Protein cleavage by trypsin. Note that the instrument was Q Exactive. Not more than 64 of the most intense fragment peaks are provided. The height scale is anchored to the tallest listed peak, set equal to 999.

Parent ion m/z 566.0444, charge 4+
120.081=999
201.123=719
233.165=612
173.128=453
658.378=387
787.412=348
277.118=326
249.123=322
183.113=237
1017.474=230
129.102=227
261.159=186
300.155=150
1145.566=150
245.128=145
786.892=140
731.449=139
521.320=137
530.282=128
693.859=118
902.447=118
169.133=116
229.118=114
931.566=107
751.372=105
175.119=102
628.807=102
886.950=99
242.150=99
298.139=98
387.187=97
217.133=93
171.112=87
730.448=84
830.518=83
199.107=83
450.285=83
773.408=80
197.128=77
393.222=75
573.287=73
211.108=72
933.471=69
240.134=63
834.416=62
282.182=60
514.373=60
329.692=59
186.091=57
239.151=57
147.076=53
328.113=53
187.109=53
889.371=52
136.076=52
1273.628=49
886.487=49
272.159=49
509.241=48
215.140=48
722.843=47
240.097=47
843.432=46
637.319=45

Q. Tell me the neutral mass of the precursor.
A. Taking the proton mass 1.00728 off the m/z and then multiplying by 4 gives 2260.148 Da.

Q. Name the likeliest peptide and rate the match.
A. IFEVSLADLQKDEDHAFRK (prob. 0.99)

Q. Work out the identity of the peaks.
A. 120.081: Imm-F, 129.102: y1-H2O+, 173.128: internal-SL-CO, 183.113: internal-SL-H2O, 187.109: internal-VS, 201.123: internal-SL, 211.108: internal-EV-H2O, 217.133: y3-NH3++, 229.118: internal-EV, 233.165: a2+, 242.150: internal-LQ, 249.123: internal-FE-CO, 261.159: b2+, 272.159: internal-SLA, 277.118: internal-FE, 300.155: internal-LAD, 329.692: y5++, 387.187: internal-SLAD, 450.285: y3+, 509.241: y8++, 521.320: y4+, 573.287: y9++, 628.807: y10-NH3++, 637.319: y10++, 658.378: y5+, 693.859: y11++, 751.372: y12++, 773.408: y6+, 786.892: y13++, 843.432: y14++, 886.950: y15++, 902.447: y7+, 1017.474: y8+, 1145.566: y9+, 1273.628: y10+

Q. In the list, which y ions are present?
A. y3, y4, y5, y6, y7, y8, y9, y10, y11, y12, y13, y14 and y15.